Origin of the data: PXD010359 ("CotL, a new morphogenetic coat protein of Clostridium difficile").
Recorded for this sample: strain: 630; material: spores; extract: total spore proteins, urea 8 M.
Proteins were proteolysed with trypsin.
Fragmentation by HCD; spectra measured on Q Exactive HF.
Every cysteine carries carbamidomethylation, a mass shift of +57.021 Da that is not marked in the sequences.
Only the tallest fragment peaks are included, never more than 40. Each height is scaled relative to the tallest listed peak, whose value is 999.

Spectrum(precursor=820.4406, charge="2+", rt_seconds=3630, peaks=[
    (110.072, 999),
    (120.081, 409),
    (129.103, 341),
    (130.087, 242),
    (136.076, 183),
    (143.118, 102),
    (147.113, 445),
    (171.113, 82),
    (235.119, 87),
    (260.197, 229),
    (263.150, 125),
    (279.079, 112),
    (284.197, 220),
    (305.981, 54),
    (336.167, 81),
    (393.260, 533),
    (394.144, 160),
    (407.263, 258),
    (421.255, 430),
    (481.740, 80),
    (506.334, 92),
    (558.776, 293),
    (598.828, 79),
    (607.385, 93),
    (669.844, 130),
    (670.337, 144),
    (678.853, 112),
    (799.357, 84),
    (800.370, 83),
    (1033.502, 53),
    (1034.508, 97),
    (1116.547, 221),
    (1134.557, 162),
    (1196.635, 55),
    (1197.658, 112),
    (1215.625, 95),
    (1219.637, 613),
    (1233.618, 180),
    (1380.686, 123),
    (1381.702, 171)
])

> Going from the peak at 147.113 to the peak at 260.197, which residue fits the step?
Measured gap 113.084 versus residue mass 113.084: a match to leucine or isoleucine (L/I).

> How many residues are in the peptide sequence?
Number of residues: 15.

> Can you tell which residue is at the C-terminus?
Lysine, written K.

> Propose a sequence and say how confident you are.
IGIHPNDNTATVFLK
Confidence in the match: 99%

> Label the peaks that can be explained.
* 110.072 = immonium H
* 120.081 = immonium F
* 129.103 = y1-H2O
* 130.087 = y1-NH3
* 143.118 = a2
* 147.113 = y1
* 171.113 = b2
* 235.119 = int(HP)
* 260.197 = y2
* 284.197 = b3
* 393.260 = a4
* 407.263 = y3
* 421.255 = b4
* 481.740 = b9^2
* 506.334 = y4
* 558.776 = b11-H2O^2
* 607.385 = y5
* 669.844 = y12-H2O^2
* 670.337 = y12-NH3^2
* 678.853 = y12^2
* 1033.502 = b10
* 1116.547 = b11-H2O
* 1134.557 = b11
* 1215.625 = b12-H2O
* 1219.637 = y11
* 1233.618 = b12
* 1380.686 = b13

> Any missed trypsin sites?
Count: 0.

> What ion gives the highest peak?
m/z 110.072 is assigned as immonium H, that is, the immonium ion of histidine.

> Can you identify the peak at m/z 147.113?
The peak at m/z 147.113 comes from y1, that is, the last residue (K), charge 1+.

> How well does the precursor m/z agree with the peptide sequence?
Referenced to the computed m/z of 820.4438, the error is -3.8 ppm.